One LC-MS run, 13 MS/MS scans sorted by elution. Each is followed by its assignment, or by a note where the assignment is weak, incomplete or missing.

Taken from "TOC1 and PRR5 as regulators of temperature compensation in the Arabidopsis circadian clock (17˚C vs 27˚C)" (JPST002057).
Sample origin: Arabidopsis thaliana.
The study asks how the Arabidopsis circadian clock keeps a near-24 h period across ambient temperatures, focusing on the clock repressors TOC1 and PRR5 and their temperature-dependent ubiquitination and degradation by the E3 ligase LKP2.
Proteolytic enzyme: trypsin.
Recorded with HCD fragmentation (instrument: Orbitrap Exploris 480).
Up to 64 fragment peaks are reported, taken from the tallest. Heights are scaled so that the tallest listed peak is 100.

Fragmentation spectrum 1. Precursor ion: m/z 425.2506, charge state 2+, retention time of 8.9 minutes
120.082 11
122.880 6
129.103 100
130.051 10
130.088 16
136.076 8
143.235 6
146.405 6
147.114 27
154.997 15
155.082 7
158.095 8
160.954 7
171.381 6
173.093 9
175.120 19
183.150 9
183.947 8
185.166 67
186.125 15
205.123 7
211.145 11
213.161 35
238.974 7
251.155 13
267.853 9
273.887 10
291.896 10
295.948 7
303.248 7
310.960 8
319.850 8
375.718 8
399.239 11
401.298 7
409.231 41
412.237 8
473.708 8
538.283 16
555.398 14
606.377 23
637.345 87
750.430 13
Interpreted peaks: 175.120 -> y(1) | 409.231 -> y(3) | 637.345 -> y(5) | 750.430 -> y(6) | 375.718 -> y(6) 2+ | 213.161 -> b(2) | 158.095 -> y(1)-NH3 | 185.166 -> a(2)
Candidate: VIVEPHR - 0.80; alternatively something else - 0.20

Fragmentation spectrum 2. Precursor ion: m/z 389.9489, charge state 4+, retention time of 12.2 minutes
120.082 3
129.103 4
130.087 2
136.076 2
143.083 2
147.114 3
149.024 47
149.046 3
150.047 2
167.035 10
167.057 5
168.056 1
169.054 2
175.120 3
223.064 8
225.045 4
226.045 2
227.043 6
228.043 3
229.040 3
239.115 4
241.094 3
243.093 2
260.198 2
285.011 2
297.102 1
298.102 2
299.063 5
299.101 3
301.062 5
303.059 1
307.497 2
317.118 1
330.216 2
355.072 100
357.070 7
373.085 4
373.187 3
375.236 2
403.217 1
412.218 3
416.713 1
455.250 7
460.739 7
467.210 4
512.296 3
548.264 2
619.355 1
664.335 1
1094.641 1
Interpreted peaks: 175.120 -> y(1) | 375.236 -> y(3) | 512.296 -> y(4) | 412.218 -> y(7) 2+ | 460.739 -> y(8) 2+ | 307.497 -> y(8) 3+ | 239.115 -> b(2) | 467.210 -> b(4) | 548.264 -> b(5)-H2O
Candidate: HTPMVAPSSHHSIR - 0.90
Theoretical neutral mass: 1555.7678 Da
Share of listed intensity explained: 9%

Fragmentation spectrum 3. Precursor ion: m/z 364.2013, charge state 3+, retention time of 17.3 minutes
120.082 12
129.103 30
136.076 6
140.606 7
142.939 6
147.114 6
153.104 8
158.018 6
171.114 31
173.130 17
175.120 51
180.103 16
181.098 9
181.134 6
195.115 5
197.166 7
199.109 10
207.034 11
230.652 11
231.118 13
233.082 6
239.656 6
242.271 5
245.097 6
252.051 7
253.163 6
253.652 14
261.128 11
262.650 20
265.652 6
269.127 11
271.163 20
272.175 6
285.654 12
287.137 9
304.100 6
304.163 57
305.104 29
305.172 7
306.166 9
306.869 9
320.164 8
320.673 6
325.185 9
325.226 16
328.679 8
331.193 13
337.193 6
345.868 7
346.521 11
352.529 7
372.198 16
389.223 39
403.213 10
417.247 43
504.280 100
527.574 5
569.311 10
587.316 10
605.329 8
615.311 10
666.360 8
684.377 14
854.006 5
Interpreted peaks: 175.120 -> y(1) | 304.163 -> y(2) | 417.247 -> y(3) | 504.280 -> y(4) | 605.329 -> y(5) | 389.223 -> b(3) | 195.115 -> b(3) 2+ | 287.137 -> y(2)-NH3 | 684.377 -> y(6)-H2O | 325.226 -> b(3)-CH4SO | 372.198 -> b(3)-NH3 | 569.311 -> b(5)-H2O | 285.654 -> b(5)-NH3 2+ | 328.679 -> b(6)-H2O 2+ | 171.114 -> internal-PT-CO | 181.098 -> internal-PT-H2O | 199.109 -> internal-PT | 245.097 -> internal-M[+15.9949]P | 261.128 -> internal-LM[+15.9949]
Candidate: KLM[+15.9949]PTSLER - 0.99
Theoretical neutral mass: 1089.5852 Da
Share of listed intensity explained: 51%

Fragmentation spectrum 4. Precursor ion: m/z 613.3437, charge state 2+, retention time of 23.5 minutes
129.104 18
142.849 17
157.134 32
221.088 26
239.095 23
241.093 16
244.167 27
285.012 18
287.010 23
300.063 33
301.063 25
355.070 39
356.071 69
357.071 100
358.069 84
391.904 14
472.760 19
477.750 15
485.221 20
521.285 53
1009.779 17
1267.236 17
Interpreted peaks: none
Candidate: no confident match

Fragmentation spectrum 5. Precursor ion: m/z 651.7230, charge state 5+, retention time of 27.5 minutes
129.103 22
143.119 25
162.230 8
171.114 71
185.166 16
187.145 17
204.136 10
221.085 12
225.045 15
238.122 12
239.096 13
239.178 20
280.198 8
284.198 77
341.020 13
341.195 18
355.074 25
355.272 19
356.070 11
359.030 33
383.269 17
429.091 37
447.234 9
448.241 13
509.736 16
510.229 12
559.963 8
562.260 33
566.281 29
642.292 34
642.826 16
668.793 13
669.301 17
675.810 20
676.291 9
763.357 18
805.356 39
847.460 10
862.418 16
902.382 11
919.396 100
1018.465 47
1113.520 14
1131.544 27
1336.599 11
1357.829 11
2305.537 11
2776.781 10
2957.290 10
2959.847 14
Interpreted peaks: none
Candidate: unidentified
Several fragments fit a peptide of similar m/z: VALVNYGEDHGK/2 at m/z 651.33, with 171.114 -> b(2) | 204.136 -> y(2) | 284.198 -> b(3) | 341.195 -> y(3) | 919.396 -> y(8) | 1018.465 -> y(9) | 1131.544 -> y(10)

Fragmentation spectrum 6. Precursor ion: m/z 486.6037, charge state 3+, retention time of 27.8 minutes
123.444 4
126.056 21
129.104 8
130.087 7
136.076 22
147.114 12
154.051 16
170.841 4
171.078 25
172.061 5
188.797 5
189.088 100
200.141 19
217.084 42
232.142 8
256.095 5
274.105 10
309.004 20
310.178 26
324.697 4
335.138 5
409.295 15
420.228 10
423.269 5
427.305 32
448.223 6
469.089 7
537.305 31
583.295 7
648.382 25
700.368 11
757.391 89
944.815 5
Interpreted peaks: none
Candidate: no peptide assigned

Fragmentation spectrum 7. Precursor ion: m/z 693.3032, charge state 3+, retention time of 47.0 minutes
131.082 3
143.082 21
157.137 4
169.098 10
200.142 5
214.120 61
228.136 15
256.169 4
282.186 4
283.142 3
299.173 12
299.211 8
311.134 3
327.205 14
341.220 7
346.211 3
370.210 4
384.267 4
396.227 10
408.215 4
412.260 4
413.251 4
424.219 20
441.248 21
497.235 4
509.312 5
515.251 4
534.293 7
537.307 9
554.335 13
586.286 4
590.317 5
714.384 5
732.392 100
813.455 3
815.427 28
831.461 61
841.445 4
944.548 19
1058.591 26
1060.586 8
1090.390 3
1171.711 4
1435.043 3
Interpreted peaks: none
Candidate: unidentified
Several fragments fit a peptide of similar m/z: AAALNIVPTSTGAAK/2 at m/z 692.89, with 143.082 -> b(2) | 214.120 -> b(3) | 327.205 -> b(4) | 346.211 -> y(4) | 441.248 -> b(5) | 732.392 -> y(8) | 831.461 -> y(9) | 944.548 -> y(10) | 1058.591 -> y(11)

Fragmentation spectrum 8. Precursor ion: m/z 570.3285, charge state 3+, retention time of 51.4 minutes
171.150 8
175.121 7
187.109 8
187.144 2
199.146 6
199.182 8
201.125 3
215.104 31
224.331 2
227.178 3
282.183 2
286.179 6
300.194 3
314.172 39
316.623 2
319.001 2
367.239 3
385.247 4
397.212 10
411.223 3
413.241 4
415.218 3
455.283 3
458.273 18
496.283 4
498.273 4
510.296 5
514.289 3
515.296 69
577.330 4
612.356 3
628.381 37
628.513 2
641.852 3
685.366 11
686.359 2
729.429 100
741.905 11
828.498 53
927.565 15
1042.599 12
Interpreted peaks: none
Candidate: unassigned

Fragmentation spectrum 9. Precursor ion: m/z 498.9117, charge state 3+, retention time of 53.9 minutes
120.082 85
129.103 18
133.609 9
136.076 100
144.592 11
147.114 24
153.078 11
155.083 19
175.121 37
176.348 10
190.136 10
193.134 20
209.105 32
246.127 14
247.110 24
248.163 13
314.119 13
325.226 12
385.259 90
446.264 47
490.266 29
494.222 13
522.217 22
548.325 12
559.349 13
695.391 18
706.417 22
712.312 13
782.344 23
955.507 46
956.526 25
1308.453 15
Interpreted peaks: 175.121 -> y(1) | 385.259 -> y(3) | 193.134 -> y(3) 2+ | 548.325 -> y(4) | 695.391 -> y(5) | 955.507 -> y(7) | 314.119 -> b(3)-H2O | 522.217 -> b(5)-H2O | 782.344 -> b(7)-H2O | 209.105 -> internal-AH | 120.082 -> imm(F) | 136.076 -> imm(Y)
Candidate: EAMAHPYFYPIR - 0.90
Theoretical neutral mass: 1493.7126 Da
Share of listed intensity explained: 59%

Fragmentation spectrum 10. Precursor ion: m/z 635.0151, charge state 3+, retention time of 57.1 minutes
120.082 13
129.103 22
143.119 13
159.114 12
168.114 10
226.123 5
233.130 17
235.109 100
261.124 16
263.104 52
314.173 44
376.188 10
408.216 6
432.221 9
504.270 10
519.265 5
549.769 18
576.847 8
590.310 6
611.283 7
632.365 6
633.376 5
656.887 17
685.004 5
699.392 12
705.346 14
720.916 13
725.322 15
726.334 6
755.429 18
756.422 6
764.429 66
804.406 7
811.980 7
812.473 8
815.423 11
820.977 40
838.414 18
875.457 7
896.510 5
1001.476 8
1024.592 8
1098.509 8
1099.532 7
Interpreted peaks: 504.270 -> y(4) | 632.365 -> y(5) | 656.887 -> y(12) 2+ | 720.916 -> y(13) 2+ | 820.977 -> y(15) 2+ | 263.104 -> b(2) | 376.188 -> b(3) | 755.429 -> b(14)-H2O 2+ | 235.109 -> a(2) | 120.082 -> imm(F)
Candidate: DFLSQGVRPSALKKDEL - 0.90
Theoretical neutral mass: 1902.0211 Da
Share of listed intensity explained: 40%
Probably co-isolated: GIPYLNTYDGR/2 at m/z 634.82, with 611.283 -> y(5) | 725.322 -> y(6) | 838.414 -> y(7) | 1001.476 -> y(8)

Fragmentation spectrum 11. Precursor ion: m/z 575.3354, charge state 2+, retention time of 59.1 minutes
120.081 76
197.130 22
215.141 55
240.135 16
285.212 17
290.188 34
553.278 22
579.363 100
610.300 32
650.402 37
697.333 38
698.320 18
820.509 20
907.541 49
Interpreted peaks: 579.363 -> y(5) | 290.188 -> y(5) 2+ | 650.402 -> y(6) | 820.509 -> y(8) | 907.541 -> y(9) | 215.141 -> a(2)
Candidate: EISGLAPPLPR - 0.90
Theoretical neutral mass: 1148.6554 Da
Share of listed intensity explained: 55%

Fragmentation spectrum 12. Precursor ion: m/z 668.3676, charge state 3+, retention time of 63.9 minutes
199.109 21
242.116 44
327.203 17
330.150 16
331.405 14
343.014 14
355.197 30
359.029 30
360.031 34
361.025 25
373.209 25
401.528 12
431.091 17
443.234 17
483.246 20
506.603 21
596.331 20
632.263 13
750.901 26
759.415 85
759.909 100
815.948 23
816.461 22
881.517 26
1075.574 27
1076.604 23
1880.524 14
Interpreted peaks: 483.246 -> y(4) | 596.331 -> y(5) | 881.517 -> y(8) | 1075.574 -> y(10) | 759.415 -> y(14) 2+ | 815.948 -> y(15) 2+ | 373.209 -> b(4) | 750.901 -> y(14)-NH3 2+ | 242.116 -> b(3)-H2O | 355.197 -> b(4)-H2O | 199.109 -> internal-PT | 330.150 -> internal-PTM | 443.234 -> internal-IPTM
Candidate: ASTIIPTMIGHTIAIHNGR - 0.90
Theoretical neutral mass: 2002.0782 Da
Share of listed intensity explained: 52%
From protein: Small ribosomal subunit protein uS19c (rps19, P56808)
Residues: 37-55

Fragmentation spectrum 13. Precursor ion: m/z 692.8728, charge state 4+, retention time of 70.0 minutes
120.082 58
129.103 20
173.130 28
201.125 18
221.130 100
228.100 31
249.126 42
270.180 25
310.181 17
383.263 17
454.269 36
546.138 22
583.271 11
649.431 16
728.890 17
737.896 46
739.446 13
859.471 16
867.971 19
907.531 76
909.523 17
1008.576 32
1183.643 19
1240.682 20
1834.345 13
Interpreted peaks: none
Candidate: unknown